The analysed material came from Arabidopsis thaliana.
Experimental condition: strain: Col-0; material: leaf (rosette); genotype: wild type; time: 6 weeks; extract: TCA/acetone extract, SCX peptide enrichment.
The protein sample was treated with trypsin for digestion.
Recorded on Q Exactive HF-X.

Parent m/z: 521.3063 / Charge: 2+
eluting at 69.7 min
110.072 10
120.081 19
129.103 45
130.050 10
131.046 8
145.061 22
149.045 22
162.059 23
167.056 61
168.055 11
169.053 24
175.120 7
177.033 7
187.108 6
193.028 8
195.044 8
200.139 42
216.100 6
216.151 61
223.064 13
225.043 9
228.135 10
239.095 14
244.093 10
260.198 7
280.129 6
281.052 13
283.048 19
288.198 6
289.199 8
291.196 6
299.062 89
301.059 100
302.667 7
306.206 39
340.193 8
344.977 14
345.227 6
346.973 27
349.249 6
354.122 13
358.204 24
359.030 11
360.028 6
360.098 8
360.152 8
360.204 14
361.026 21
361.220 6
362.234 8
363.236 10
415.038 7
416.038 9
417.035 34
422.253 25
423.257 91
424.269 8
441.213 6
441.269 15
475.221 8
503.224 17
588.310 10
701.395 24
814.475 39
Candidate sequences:
* NILLNEGIR (85%)
Modifications: none | Error: +0.2 ppm | Matched intensity: 11% | Backbone bonds with an ion: 5 of 8 | Species: Arabidopsis thaliana | Neutral mass: 1040.598 Da | Stretches of unproven order: N1-I2, N5-E6, G7-I8
Interpreted peaks: a2 = 200.139, y7 = 814.475, y6 = 701.395, b2 = 228.135, y5 = 588.310, y1 = 175.120, y3 = 345.227